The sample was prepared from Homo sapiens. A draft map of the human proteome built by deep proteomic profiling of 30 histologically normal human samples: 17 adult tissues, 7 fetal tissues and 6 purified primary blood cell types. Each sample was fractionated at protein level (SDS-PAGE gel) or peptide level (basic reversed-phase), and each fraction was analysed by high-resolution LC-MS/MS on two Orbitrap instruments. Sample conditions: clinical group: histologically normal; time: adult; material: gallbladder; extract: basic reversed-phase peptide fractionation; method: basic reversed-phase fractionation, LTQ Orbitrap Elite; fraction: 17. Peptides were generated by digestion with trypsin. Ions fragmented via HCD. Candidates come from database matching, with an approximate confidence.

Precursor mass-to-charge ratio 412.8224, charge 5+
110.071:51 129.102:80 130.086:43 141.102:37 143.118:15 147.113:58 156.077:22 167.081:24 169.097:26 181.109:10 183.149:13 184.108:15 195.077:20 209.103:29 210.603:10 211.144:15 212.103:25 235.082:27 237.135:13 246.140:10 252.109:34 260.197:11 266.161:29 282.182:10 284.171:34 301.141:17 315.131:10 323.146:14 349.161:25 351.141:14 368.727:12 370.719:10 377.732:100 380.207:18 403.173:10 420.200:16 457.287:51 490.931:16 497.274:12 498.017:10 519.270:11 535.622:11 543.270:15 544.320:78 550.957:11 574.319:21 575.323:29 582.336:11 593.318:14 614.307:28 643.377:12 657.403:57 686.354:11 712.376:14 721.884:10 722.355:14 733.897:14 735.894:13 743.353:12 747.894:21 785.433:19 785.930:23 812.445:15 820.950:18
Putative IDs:
1. APNHAVVTRKDKEAC[Carbamidomethyl]VHK, 99%
Modifications: carbamidomethylation on C15 | Chemical formula: C87H146N30O26S | Calculated mass: 2059.0745 Da | Matched intensity: 43% | Bond coverage: 11 of 17 | Organism: Homo sapiens | Observed mass: 2059.076 Da
Fragment assignments:
* 129.10 = y1-H2O
* 147.11 = y1
* 110.07 = imm. H
* 130.09 = y1-NH3
* 141.10 = a2
* 284.17 = y2
* 266.16 = y2-H2O
* 614.31 = y5
* 169.10 = b2
* 349.16 = int. PNH
* 785.93 = y13++ isotope
* 785.43 = y13++
* 820.95 = y14++
* 490.93 = y12+++
* 420.20 = b4
* 812.45 = y14-NH3++
* 543.27 = y4
* 593.32 = y15+++
* 323.15 = int. NHA
* 735.89 = y12++
* 743.35 = y6
* 686.35 = y11++
* 519.27 = int. PNHAV
* 210.60 = b4++
* 403.17 = b4-NH3